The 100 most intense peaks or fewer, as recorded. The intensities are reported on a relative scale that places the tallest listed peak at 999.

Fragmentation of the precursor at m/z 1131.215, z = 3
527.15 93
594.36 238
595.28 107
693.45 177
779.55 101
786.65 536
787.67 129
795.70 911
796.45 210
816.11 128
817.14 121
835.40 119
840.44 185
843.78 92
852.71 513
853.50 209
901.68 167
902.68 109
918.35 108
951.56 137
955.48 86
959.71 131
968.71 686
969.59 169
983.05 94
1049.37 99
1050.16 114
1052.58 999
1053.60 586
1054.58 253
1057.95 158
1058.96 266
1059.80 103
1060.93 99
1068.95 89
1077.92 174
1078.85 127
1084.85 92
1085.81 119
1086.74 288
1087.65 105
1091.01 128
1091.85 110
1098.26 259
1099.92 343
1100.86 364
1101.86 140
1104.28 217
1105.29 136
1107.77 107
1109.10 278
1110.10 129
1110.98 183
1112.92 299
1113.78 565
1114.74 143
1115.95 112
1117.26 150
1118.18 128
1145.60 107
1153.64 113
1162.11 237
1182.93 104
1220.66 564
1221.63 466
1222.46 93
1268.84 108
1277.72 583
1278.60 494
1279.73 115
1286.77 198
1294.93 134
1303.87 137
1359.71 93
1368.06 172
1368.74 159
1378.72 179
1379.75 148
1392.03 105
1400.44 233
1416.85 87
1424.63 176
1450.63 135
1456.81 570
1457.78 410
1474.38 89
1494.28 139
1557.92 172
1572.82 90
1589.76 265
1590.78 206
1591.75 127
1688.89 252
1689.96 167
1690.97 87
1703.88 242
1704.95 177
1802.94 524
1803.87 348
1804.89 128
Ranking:
#1 TAVSSVLQDKQEGITMNPNTGPAPDFVTSC(cam)AR, 0.99
Modifications: carbamidomethylation on C30 | Share of listed intensity explained: 48% | Bond coverage: 14 of 31 | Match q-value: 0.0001 | Protein's organism: Trypanosoma brucei | Observed mass: 3390.623 Da | Order not shown by the fragments: T1-Q8, D9-E12, G13-I14, P18-N19, P22-A23, T28-R32
Identified fragments: 594.36 [y5] | 595.28 [y5 M+1] | 693.45 [y6] | 779.55 [b15^2] | 795.70 [y15^2] | 840.44 [y7] | 852.71 [y16^2] | 955.48 [y8] | 968.71 [y18^2] | 1052.58 [y9] | 1086.74 [b21^2] | 1220.66 [y11] | 1221.63 [y11 M+1] | 1277.72 [y12] | 1278.60 [y12 M+1] | 1286.77 [b12] | 1303.87 [y24^2] | 1378.72 [y13] | 1379.75 [y13 M+1] | 1456.81 [b14] | 1457.78 [b14 M+1] | 1557.92 [b15] | 1572.82 [y15-17] | 1589.76 [y15] | 1590.78 [y15 M+1] | 1688.89 [b16] | 1689.96 [b16 M+1] | 1703.88 [y16] | 1704.95 [y16 M+1] | 1802.94 [b17] | 1803.87 [b17 M+1]

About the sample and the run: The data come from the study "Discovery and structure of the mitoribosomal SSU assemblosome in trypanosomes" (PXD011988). Material from Trypanosoma brucei brucei TREU927 was analysed. Sample details: strain: TREU927; material: affinity-purified mitoribosomal small subunit assembly intermediate. Peptides were generated by digestion with trypsin. Spectra were acquired on LTQ Orbitrap Elite. Expect fragment mass errors of up to 0.5 m/z.